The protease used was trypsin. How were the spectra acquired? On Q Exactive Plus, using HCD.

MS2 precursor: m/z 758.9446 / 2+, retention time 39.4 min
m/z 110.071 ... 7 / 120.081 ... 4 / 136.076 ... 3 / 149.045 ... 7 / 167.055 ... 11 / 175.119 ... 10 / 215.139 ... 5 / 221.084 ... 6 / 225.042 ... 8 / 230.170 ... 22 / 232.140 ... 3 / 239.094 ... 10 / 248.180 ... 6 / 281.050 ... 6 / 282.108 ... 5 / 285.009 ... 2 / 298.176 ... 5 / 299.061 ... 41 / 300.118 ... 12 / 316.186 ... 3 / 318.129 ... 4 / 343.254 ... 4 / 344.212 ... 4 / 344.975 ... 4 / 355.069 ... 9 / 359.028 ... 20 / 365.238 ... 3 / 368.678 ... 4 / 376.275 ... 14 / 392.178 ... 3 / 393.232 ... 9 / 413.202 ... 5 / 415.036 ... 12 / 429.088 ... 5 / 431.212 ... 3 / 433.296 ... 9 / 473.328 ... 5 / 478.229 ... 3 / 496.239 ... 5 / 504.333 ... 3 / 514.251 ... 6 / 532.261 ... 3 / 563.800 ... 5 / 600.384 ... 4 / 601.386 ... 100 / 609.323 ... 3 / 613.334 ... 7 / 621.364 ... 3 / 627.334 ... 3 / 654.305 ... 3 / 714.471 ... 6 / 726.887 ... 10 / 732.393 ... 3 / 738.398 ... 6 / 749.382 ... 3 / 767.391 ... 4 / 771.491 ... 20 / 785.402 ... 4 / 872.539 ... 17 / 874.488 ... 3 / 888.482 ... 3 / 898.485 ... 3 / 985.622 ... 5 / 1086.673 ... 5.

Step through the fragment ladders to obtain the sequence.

Precursor record: m/z 758.9446 | charge 2+ | neutral mass 1515.875 Da.

With water plus a proton (19.018) as the starting point, the y ladder from the C-terminus reads:
y1 376.275: +357.257 = K(+229.16)
y2 433.296: +57.021 = G
y3 504.333: +71.037 = A
y4 601.386: +97.053 = P
y5 714.471: +113.085 = L/I
y6 771.491: +57.020 = G
y7 872.539: +101.048 = T
y8 985.622: +113.083 = L/I
y9 1086.673: +101.051 = T
Final y -> MH+: 430.21 = an unread stretch

b-ion series, N-terminus onward, starting at 1.007 (a proton):
b? 318.129: +317.122 = a gap consistent with M + W
b? 431.212: +113.083 = L/I
b? 532.261: +101.049 = T

Partial sequence: (317.122 Da)LTLTGLPAGK(+229.16). L = Leu or Ile.

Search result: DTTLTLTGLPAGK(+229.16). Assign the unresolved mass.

- DTT: calculated 317.122, observed 317.122
The peptide's calculated mass is 1515.871 Da.

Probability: 0.99
Peaks accounted for: 376.275 [y1] | 433.296 [y2] | 504.333 [y3] | 601.386 [y4] | 714.471 [y5] | 771.491 [y6] | 872.539 [y7] | 985.622 [y8] | 1086.673 [y9] | 600.384 [y10^2+] | 318.129 [b3] | 431.212 [b4] | 532.261 [b5] | 300.118 [b3-H2O] | 413.202 [b4-H2O] | 514.251 [b5-H2O] | 627.334 [b6-H2O] | 785.402 [b8-H2O] | 898.485 [b9-H2O] | 215.139 [int TL] | 298.176 [int TTL-H2O] | 316.186 [int TTL] | 230.170 [tag ion]